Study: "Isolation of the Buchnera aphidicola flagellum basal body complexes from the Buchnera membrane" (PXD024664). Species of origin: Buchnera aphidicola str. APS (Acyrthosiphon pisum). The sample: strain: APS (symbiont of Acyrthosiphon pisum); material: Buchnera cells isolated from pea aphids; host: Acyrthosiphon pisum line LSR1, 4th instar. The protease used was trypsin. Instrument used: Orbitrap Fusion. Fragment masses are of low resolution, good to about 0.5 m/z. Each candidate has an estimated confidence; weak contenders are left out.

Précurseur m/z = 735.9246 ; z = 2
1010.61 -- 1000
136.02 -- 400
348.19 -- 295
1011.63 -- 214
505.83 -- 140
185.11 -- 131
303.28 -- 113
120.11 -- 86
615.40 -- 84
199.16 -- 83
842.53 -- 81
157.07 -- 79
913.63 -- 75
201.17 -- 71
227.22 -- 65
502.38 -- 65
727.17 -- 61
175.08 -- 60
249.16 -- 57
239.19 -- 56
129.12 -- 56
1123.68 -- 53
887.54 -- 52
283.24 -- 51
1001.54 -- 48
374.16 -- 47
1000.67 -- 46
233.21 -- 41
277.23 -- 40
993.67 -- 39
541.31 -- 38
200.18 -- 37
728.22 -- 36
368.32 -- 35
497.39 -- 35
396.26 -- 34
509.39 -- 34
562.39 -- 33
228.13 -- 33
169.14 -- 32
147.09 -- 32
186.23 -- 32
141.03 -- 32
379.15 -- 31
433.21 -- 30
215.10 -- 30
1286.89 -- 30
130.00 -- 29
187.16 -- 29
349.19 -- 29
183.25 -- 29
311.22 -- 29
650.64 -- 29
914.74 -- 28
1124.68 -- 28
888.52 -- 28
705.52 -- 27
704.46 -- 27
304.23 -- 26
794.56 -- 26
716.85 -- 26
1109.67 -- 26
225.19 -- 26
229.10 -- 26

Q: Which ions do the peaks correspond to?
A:
175.08  y1 +R
303.28  y2 +Q
374.16  y3 +A
502.38  y4 +Q
615.40  y5 +I
842.53  y7 +NL
913.63  y8 +A
1010.61  y9 +P
505.83  y9^2+
1123.68  y10 +L
562.39  y10^2+
1286.89  y11 +Y
185.11  b2 +AL
348.19  b3 +Y
993.67  y9-NH3
433.21  a4
136.02  imm. Y
914.74  y8 isotope
1011.63  y9 isotope
1124.68  y10 isotope

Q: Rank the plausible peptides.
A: ALYLPANLIQAQR (0.99)

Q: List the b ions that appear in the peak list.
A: b2 and b3.

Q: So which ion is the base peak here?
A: m/z: 1010.61 | Ion: y9 | Description: the last 9 residues (PANLIQAQR), charge 1+

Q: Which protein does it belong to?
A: 6-phosphogluconate dehydrogenase, decarboxylating (gnd, P57208), residues 433 to 445.